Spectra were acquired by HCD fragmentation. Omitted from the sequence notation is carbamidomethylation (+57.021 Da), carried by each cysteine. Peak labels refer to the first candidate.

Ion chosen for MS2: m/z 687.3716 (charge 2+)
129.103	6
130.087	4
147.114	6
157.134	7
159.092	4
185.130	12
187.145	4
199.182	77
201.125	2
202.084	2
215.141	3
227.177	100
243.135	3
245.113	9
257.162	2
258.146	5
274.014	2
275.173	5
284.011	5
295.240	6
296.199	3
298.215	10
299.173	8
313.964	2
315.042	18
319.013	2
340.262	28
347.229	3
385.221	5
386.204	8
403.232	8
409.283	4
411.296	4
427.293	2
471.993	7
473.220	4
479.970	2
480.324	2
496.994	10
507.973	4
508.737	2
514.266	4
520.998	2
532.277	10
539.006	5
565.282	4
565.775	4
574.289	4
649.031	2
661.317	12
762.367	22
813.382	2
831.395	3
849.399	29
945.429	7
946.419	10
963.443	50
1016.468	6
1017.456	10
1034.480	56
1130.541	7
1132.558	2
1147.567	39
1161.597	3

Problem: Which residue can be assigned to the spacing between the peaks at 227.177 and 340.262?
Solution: The gap is 113.085, which matches leucine or isoleucine (L/I), residue mass 113.084.

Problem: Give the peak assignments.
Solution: 147.11 y1 +K | 275.17 y2 +Q | 403.23 y3 +Q | 532.28 y4 +E | 661.32 y5 +E | 762.37 y6 +T | 849.40 y7 +S | 963.44 y8 +N | 1034.48 y9 +A | 1147.57 y10 +L | 574.29 y10²⁺ | 227.18 b2 +LL | 340.26 b3 +L | 411.30 b4 +A | 129.10 y1-H2O | 130.09 y1-NH3 | 257.16 y2-H2O | 258.15 y2-NH3 | 385.22 y3-H2O | 386.20 y3-NH3 | 514.27 y4-H2O | 831.40 y7-H2O | 945.43 y8-H2O | 946.42 y8-NH3 | 473.22 y8-H2O²⁺ | 1016.47 y9-H2O | 1017.46 y9-NH3 | 508.74 y9-H2O²⁺ | 1130.54 y10-NH3 | 565.28 y10-H2O²⁺ | 565.78 y10-NH3²⁺ | 199.18 a2 | 157.13 int(LA-CO) | 185.13 int(LA) | 202.08 int(NS) | 298.22 int(LLA) | 299.17 int(LAN)

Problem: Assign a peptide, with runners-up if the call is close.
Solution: LLLANSTEEQQK 99%

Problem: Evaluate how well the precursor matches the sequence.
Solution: Theory gives m/z 687.3672; the error is then +6.4 ppm.